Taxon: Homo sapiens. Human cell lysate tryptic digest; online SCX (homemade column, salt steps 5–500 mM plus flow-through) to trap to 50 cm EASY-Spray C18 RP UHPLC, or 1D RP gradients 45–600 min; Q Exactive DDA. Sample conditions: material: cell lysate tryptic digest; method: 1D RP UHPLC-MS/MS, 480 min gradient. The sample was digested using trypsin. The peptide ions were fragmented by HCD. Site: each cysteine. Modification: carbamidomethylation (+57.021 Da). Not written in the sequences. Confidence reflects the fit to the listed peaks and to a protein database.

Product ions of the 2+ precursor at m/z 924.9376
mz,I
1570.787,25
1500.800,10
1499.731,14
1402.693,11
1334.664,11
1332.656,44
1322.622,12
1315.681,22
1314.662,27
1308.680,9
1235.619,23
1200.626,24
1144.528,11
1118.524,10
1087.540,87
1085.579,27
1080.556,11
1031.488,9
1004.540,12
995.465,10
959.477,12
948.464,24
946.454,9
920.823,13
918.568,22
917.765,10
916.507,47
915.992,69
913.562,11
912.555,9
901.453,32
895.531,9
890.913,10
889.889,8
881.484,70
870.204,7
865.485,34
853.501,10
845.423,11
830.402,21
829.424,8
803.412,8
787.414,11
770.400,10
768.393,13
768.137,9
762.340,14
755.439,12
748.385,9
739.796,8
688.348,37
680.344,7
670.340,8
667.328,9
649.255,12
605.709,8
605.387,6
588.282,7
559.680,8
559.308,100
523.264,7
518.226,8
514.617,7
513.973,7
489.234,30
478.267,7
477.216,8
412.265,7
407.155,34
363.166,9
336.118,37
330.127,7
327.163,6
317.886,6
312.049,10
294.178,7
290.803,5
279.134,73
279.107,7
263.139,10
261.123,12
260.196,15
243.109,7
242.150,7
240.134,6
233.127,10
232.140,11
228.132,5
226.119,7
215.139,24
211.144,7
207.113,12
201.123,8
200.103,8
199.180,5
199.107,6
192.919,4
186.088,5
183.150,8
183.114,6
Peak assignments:
260.20 → y2 +LK
559.31 → y5 +PSD
688.35 → y6 +E
787.41 → y7 +V
901.45 → y8 +N
1087.54 → y9 +W
1200.63 → y10 +I
1314.66 → y11 +N
336.12 → b2 +[+43.0058]-EY
407.16 → b3 +A
649.26 → b5 +QN
762.34 → b6 +I
670.34 → y6-H2O
770.40 → y7-NH3
748.39 → y13-H2O^2
830.40 → y14-NH3^2
363.17 → int YAQ
Interpretation: [+43.0058]-EYAQNIWNVEPSDLK
Chance of being right: 0.99
Modified residues: carbamylation on the N-terminus
Elemental formula: C82H121N21O28
Cleavages seen: 10 of 14
Protein match: Glycogen phosphorylase, liver form (PYGL, P06737)
Protein positions: 820-834
Order not fixed by the main ion series: E1-Y2, P11-D13, L14-K15